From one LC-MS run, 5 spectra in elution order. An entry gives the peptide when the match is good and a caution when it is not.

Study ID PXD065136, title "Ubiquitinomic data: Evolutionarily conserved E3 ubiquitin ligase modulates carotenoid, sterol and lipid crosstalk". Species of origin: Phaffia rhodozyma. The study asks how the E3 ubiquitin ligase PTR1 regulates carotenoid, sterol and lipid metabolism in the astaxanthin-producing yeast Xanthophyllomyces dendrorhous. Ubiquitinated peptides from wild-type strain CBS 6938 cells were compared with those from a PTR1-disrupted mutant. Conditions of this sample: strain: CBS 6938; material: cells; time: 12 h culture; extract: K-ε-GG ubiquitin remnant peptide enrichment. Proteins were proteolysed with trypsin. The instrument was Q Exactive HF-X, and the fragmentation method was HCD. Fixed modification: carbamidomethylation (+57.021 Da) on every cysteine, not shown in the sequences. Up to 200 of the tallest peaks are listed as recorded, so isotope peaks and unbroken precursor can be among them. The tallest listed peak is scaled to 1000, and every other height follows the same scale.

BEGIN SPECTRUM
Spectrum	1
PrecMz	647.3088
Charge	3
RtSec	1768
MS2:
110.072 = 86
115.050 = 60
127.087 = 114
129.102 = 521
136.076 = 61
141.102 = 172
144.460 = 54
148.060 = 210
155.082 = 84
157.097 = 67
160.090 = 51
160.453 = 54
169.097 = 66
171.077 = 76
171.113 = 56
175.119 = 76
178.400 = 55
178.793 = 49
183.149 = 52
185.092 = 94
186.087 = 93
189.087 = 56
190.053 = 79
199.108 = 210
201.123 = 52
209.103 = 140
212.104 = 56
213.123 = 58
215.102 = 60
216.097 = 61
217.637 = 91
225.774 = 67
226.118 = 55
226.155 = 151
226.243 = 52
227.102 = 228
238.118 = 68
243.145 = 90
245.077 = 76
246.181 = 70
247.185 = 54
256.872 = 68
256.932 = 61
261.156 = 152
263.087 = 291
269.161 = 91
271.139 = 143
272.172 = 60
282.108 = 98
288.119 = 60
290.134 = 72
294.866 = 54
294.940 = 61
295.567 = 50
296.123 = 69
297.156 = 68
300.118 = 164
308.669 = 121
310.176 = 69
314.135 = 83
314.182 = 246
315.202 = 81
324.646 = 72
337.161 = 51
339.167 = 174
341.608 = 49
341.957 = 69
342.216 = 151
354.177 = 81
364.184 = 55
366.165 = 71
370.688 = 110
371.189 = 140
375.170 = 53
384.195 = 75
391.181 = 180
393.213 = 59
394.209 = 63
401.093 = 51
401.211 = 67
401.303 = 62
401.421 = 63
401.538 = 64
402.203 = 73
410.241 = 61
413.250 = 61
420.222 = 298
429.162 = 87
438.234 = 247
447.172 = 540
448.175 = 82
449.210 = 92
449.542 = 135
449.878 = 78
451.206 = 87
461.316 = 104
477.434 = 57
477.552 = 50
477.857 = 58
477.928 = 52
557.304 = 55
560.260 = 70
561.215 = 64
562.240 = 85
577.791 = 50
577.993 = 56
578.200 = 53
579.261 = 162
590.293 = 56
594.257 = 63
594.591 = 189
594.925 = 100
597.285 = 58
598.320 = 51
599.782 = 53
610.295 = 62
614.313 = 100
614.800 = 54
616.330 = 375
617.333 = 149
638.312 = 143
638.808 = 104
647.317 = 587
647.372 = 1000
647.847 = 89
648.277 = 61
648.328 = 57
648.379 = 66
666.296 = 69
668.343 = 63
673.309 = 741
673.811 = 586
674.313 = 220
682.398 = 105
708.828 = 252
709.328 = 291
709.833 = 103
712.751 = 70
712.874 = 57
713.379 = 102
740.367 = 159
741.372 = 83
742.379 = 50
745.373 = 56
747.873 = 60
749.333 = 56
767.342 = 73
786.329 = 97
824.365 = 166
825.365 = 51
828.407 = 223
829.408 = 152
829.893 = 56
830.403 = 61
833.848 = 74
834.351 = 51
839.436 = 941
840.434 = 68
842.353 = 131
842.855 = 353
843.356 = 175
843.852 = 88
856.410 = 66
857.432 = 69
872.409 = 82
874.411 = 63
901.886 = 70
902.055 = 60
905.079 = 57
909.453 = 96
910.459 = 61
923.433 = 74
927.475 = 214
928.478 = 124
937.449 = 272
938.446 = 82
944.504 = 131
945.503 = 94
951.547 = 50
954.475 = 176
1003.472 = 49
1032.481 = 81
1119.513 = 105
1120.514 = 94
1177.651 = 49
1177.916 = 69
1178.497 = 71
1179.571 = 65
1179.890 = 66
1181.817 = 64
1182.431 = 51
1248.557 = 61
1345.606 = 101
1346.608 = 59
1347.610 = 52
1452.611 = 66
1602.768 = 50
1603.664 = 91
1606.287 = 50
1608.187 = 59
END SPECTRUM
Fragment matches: 110.072 imm H, 148.060 y1, 209.103 b2, 245.077 y2-H2O, 263.087 y2, 290.134 b7++, 324.646 b8-H2O++, 337.161 b4, 375.170 b9-H2O++, 429.162 y4-H2O, 447.172 y4, 448.175 y4 13C, 451.206 b6, 561.215 y5, 562.240 b7-NH3, 579.261 b7, 590.293 b12++, 666.296 b8, 749.333 b9-H2O, 767.342 b9, 824.365 b10, 825.365 b10 13C, 909.453 a11, 910.459 a11 13C, 937.449 b11, 938.446 b11 13C, 1003.472 y8
What it could be:
#1 HAGAGGQSTGLK(gg)VTNPSDE | 0.99
Mods: a diglycine remnant of ubiquitin on K12; Bond coverage: 13 of 18; From protein: 1,3-beta-glucan synthase/callose synthase catalytic subunit (A0A0F7SRW0); Precursor neutral mass: 1938.905 Da; Order not fixed by the main ion series: H1-A2, G3-A4, V13-T14, P16-S17

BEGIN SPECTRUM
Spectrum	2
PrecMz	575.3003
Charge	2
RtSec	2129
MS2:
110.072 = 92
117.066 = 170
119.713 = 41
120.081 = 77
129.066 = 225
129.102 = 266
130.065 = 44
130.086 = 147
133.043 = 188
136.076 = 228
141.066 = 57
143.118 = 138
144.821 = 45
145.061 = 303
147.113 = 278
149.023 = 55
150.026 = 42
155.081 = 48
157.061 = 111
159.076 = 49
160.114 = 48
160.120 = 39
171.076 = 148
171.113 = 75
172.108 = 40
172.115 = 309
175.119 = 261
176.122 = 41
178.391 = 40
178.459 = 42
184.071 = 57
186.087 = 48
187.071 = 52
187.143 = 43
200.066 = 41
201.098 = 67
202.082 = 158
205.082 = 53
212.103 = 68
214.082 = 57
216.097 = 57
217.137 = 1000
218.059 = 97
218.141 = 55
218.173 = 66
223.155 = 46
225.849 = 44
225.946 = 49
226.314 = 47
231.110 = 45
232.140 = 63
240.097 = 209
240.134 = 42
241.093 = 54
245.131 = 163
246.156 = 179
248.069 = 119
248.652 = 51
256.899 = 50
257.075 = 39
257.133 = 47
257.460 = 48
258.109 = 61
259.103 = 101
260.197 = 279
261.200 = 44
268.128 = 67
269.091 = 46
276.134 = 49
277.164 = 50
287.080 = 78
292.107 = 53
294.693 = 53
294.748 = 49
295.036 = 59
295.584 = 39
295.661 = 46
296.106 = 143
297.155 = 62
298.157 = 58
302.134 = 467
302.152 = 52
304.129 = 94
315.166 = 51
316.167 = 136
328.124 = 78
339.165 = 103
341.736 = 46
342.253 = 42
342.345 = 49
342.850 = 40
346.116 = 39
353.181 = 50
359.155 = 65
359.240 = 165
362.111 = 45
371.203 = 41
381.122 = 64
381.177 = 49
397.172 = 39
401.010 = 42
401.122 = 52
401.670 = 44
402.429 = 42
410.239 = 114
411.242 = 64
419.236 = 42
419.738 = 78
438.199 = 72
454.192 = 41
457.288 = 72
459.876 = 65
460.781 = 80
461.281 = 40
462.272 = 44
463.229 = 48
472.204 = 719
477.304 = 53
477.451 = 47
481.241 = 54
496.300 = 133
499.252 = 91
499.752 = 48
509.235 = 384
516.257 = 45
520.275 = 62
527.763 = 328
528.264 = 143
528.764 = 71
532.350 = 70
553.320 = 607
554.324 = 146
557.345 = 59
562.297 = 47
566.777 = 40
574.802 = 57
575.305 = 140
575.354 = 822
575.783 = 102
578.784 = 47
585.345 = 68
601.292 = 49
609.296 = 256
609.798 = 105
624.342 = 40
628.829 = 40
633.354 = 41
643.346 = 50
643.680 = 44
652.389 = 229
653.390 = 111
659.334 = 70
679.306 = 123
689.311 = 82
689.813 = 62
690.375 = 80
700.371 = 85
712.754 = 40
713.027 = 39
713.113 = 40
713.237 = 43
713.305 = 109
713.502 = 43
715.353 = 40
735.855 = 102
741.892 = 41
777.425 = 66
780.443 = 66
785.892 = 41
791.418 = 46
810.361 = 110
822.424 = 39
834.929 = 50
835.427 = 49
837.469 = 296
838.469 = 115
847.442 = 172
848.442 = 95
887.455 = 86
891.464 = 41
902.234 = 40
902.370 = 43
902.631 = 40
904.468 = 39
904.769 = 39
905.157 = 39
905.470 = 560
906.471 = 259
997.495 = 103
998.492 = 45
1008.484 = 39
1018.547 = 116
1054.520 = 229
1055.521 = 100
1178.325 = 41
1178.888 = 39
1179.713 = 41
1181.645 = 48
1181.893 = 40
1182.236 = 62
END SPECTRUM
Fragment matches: 129.102 y1-H2O, 130.086 y1-NH3, 147.113 y1, 217.137 a2, 218.141 a2 13C, 245.131 b2, 302.152 b3, 520.275 y5, 566.777 precursor-NH3++, 633.354 y6, 690.375 y7, 791.418 y8, 887.455 y10-H2O, 905.470 y10, 906.471 y10 13C, 1018.547 y11
What it could be:
#1 MLGGTGLTNSAK | 0.99
Mods: none; Bond coverage: 8 of 11; From protein: Glycine cleavage system P protein (A0A0F7SPZ1); Precursor neutral mass: 1148.586 Da; Order not fixed by the main ion series: T8-A11

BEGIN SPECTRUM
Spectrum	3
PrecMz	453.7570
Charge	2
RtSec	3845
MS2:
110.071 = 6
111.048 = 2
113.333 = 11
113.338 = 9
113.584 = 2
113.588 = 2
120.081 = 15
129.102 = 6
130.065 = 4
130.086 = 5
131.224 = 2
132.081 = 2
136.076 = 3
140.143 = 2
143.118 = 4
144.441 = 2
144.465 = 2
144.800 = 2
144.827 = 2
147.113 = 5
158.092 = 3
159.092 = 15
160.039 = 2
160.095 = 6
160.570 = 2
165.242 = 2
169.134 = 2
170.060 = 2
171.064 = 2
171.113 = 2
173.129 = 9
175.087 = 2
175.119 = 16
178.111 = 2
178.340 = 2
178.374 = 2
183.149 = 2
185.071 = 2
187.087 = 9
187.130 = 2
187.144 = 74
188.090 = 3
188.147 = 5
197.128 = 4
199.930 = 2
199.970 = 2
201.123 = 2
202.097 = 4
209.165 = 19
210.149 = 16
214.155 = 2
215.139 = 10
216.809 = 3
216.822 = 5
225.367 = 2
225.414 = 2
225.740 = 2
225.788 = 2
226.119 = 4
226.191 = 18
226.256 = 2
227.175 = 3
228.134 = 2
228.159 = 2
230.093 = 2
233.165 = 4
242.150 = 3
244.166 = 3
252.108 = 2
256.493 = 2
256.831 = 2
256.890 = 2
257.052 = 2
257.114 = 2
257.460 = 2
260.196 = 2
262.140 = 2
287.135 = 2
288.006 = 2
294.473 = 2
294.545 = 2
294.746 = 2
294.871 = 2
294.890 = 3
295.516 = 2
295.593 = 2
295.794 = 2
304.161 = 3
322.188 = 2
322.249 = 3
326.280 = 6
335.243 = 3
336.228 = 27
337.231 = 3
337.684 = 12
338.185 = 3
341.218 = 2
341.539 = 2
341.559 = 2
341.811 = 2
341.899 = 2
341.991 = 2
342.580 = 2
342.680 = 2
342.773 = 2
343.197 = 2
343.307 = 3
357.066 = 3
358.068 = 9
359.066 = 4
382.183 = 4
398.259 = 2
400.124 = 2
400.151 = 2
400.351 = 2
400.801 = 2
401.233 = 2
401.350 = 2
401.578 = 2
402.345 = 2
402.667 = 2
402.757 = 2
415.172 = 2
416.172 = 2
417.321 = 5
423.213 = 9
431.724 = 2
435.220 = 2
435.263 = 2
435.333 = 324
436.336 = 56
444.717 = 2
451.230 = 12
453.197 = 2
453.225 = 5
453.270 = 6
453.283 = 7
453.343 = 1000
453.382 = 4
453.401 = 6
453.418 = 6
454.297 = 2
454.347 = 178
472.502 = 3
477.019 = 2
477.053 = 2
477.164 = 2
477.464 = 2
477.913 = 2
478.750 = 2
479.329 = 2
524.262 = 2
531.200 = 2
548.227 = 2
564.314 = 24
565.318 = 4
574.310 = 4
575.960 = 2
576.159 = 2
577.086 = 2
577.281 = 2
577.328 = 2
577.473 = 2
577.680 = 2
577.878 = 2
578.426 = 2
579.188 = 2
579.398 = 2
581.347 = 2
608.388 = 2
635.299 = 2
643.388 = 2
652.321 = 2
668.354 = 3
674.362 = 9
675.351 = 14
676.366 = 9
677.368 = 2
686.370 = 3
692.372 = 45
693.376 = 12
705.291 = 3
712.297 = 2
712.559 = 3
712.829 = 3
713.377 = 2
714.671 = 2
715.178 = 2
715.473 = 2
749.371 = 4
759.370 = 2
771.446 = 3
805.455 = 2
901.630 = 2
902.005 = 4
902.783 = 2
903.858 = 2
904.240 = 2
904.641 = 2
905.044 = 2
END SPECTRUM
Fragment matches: 120.081 imm F, 158.092 y1-NH3, 175.119 y1, 187.144 a2, 188.147 a2 13C, 197.128 b2-H2O, 215.139 b2, 287.135 y2-NH3, 304.161 y2, 337.684 y5-H2O++, 338.185 y5-H2O++ 13C, 343.197 b3, 451.230 y3, 564.314 y4, 565.318 y4 13C, 674.362 y5-H2O, 675.351 y5-NH3, 692.372 y5, 693.376 y5 13C, 805.455 y6
What it could be:
#1 TLQLFER | 0.99
Mods: none; Bond coverage: 6 of 6; From protein: Pkinase-domain-containing protein (A0A0F7SEF5); Precursor neutral mass: 905.499 Da; Order not fixed by the main ion series: none

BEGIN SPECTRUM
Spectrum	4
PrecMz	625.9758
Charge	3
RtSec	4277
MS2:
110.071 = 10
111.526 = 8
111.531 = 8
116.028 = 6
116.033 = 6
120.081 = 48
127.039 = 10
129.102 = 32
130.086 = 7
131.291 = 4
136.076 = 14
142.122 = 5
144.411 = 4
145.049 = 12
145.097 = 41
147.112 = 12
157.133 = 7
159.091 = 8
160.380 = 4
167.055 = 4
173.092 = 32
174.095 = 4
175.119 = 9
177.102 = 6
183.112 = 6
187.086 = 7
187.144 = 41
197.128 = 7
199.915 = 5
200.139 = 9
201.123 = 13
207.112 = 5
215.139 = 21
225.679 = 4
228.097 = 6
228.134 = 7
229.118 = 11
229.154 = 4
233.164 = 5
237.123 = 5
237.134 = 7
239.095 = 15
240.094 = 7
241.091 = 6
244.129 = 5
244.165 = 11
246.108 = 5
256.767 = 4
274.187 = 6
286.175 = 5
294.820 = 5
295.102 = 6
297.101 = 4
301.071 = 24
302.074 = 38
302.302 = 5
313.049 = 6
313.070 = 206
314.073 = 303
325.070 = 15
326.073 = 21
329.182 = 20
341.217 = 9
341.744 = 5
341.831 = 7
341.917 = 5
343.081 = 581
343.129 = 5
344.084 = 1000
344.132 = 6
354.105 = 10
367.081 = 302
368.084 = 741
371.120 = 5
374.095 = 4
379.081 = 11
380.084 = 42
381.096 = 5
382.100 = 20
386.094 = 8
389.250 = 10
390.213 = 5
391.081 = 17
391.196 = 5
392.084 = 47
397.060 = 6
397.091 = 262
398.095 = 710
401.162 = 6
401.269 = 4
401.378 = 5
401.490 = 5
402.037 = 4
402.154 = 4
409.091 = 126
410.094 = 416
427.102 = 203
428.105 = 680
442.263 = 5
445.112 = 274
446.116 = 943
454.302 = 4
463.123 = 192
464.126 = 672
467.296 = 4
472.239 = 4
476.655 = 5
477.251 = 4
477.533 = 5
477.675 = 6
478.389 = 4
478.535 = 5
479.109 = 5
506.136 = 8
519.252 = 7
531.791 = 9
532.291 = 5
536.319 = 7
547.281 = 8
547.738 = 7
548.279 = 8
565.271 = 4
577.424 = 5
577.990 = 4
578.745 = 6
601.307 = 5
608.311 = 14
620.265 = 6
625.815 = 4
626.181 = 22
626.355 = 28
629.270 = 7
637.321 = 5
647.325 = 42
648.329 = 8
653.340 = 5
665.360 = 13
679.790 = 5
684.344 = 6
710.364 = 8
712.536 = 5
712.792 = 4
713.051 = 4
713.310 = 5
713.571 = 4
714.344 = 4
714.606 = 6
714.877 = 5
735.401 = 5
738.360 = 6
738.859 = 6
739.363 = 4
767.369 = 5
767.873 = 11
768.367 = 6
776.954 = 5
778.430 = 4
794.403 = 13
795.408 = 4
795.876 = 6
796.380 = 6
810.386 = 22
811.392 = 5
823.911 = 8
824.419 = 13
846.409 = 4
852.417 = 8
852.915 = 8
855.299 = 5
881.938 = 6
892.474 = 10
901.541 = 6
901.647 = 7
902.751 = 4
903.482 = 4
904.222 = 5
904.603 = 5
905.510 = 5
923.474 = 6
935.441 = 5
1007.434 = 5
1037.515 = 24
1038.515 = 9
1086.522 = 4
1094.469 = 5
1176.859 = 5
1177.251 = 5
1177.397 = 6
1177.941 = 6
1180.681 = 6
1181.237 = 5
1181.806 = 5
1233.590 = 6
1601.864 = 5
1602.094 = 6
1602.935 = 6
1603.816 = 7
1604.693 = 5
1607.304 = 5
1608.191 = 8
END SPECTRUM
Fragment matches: 120.081 imm F, 129.102 y1-H2O, 130.086 y1-NH3, 145.097 a2, 147.112 y1, 173.092 b2, 174.095 b2 13C, 286.175 b3, 389.250 y2, 536.319 y3, 665.360 y4, 738.360 y11++, 738.859 y11++ 13C, 739.363 y11++ 13C2, 794.403 y5, 795.408 y5 13C, 795.876 y12++, 796.380 y12++ 13C, 852.417 y13++, 852.915 y13++ 13C, 923.474 y6-H2O, 935.441 b9
What it could be:
#1 TAIDKDFGSFEEFK(gg)K | 0.75
#2 TAIDKDFGSFEEFKK(gg) | 0.15
Too few site-determining ions to place the modification firmly.
From protein: Superoxide dismutase (A0A0F7SJJ7); Precursor neutral mass: 1874.906 Da
Likely interfering peptide: QGWFTYSYCHGSEVR (3+), giving 175.119 y1, 274.187 y2, 547.281 y5, 684.344 y6, 1007.434 y8, 1094.469 y9

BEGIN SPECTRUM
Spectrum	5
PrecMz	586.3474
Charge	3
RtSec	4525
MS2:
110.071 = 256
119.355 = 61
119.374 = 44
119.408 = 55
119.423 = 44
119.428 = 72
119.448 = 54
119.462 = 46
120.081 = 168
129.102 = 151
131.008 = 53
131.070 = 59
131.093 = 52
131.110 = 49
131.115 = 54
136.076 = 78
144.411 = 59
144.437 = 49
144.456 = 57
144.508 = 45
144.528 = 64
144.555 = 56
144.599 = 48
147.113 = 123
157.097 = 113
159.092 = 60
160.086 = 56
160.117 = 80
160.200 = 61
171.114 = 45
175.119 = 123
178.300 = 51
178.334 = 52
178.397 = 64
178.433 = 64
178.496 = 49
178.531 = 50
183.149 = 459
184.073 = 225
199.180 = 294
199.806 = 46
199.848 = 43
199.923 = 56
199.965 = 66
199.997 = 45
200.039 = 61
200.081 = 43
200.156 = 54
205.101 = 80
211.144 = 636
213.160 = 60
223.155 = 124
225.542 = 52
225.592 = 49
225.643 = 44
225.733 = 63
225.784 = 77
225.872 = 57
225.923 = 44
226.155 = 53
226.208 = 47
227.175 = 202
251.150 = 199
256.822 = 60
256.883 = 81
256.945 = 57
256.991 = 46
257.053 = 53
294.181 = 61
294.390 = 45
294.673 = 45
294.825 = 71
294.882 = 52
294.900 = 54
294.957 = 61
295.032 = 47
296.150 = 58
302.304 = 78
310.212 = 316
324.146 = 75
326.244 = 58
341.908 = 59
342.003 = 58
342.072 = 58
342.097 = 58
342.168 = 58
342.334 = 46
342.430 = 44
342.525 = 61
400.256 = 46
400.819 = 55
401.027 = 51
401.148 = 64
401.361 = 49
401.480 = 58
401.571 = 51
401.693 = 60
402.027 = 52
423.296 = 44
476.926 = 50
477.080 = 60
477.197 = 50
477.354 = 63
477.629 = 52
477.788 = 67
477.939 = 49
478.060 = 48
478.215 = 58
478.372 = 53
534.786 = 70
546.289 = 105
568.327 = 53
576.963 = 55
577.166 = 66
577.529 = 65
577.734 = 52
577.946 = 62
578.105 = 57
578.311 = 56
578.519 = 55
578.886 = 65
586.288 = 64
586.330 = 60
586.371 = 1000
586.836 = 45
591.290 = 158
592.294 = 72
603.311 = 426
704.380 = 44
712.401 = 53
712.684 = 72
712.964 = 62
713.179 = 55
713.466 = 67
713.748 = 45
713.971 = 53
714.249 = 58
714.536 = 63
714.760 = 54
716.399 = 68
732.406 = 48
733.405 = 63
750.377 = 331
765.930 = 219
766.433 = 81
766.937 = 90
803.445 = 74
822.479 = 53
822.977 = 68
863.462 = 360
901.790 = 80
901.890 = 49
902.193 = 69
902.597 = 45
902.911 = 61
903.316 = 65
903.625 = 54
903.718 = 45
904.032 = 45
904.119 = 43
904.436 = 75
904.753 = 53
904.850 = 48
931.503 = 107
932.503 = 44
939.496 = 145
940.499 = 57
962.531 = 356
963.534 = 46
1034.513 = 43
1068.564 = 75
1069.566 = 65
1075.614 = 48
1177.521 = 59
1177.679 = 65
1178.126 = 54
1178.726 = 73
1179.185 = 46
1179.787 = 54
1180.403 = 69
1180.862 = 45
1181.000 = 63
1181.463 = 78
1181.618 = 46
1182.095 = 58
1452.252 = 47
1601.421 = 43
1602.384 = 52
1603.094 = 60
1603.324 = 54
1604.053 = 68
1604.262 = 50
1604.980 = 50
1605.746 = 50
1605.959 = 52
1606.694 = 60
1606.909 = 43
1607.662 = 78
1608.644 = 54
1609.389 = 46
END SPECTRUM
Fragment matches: 110.071 imm H, 175.119 y1, 199.180 a2, 227.175 b2, 296.150 y5++, 310.212 internal-VLP, 326.244 b3, 477.939 y12+++, 534.786 y9++, 591.290 y5, 592.294 y5 13C, 603.311 y10++, 704.380 y6, 716.399 y12++, 765.930 y13++, 766.433 y13++ 13C, 766.937 y13++ 13C2, 803.445 y7, 822.479 y14++, 822.977 y14++ 13C, 931.503 y8, 932.503 y8 13C, 1068.564 y9, 1069.566 y9 13C
What it could be:
#1 ILVILHHQVLPSMTR | 0.99
Mods: none; Bond coverage: 10 of 14; From protein: Predicted nucleolar protein involved in ribosome biogenesis (A0A0F7SHQ1); Precursor neutral mass: 1756.020 Da; Order not fixed by the main ion series: P11-T14